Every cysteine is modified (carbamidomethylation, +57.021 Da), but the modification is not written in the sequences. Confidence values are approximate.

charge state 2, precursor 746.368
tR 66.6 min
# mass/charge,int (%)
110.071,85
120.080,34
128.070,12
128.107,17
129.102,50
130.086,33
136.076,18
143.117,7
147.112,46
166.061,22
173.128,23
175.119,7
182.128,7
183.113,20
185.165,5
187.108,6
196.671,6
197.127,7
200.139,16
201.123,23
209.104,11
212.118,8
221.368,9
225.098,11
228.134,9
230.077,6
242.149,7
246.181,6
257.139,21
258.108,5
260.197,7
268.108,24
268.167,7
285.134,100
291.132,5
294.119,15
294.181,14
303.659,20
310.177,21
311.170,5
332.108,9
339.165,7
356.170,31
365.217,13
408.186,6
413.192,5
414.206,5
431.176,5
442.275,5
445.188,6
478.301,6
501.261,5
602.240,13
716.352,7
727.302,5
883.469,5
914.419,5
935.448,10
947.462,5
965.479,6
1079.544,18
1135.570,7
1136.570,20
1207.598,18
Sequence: FHAGPPYEDIAFK
Probability: 99%
PTMs: none; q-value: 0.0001; From protein: Splicing factor Cactin (CACTIN, Q8WUQ7); Neutral mass: 1490.721 Da
Peak identities:
m/z 110.071: immonium H
m/z 120.080: immonium F
m/z 129.102: y1-H2O
m/z 130.086: y1-NH3
m/z 136.076: immonium Y
m/z 147.112: y1
m/z 209.104: int HA
m/z 257.139: a2
m/z 285.134: b2
m/z 294.181: y2
m/z 356.170: b3
m/z 365.217: y3
m/z 413.192: b4
m/z 478.301: y4
m/z 602.240: int PPYED
m/z 1079.544: y9
m/z 1207.598: y11

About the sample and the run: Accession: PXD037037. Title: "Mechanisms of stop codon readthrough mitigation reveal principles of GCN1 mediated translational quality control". Species listed for the study: Caenorhabditis elegans and Homo sapiens. Proteins were digested with trypsin. Instrument used: Q Exactive HF. Fragmentation used: HCD.